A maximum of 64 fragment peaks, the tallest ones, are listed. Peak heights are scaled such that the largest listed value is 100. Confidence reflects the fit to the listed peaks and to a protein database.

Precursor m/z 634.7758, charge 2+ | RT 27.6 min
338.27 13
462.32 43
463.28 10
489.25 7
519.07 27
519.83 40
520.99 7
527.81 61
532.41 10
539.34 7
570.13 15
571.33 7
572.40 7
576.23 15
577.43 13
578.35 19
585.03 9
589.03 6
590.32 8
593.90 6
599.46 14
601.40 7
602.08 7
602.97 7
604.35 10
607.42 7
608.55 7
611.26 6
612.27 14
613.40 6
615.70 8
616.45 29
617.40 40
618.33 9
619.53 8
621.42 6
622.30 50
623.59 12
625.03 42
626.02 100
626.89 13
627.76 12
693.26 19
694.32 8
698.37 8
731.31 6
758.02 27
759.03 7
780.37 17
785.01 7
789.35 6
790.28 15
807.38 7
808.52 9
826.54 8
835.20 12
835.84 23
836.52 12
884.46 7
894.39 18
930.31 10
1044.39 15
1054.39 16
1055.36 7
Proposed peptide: LTC(cam)NSAC(cam)PSMK
Posterior probability: 0.99
PTMs: carbamidomethylation on C3 and carbamidomethylation on C7
Chemical formula: C49H85N15O18S3
Calculated mass: 1267.5359 Da
Mass error: +0.9 ppm
Backbone bonds with an ion: 7 of 10
Source protein: Deleted in malignant brain tumors 1 protein (A0A8W8NNA0)
Order not shown by the fragments: P8-K11
Fragment assignments:
p-H2O++	626.02
y9++	527.81
y5	622.30
y4	462.32
y6	693.26
y10++	578.35
y8	894.39
y7	780.37
y9	1054.39
b7-NH3	790.28
b5	576.23
y4 isotope	463.28
y6 isotope	694.32
b7	807.38
y9 isotope	1055.36
b4	489.25
b7-H2O	789.35

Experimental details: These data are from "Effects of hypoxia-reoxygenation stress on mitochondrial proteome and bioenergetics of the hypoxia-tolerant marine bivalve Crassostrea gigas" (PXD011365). The sample originates from Magallana gigas. Conditions of this sample: material: gill mitochondria; extract: phosphoprotein-enriched mitochondrial proteins. Enzyme used for proteolysis: trypsin. MS2 fragmentation method: CID. Low-resolution MS/MS; allow 0.5 m/z on fragment masses.